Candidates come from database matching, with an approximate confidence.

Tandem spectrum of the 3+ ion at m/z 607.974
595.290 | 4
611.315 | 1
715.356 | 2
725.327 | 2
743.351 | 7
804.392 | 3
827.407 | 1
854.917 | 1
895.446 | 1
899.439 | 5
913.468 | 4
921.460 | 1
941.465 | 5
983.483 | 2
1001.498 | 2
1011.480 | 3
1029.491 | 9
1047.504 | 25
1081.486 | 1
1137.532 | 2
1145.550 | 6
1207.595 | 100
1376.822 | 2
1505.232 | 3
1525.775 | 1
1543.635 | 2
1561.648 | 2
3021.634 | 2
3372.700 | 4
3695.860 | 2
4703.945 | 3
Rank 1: ITDEIISESSDKDITR, probability 90%
Calculated monoisotopic mass: 1820.9004 Da
Bonds covered: 4 of 15
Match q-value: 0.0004
Source protein: MBL fold metallo-hydrolase (CD630_33480, Q180J3)
Residues: 39-54
Neutral mass: 1820.900 Da
Stretches of unproven order: D3-I6, S7-E8, S9-R16
Annotation:
y8 921.46
y10 1137.53
y14++ 804.39
y15++ 854.92

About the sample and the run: The origin of the sample is Clostridioides difficile 630. The sample: strain: 630; method: 15N metabolic labelling; ZIC-HILIC fractionation; nanoLC FT-ICR MS/MS. The peptides result from digestion with trypsin.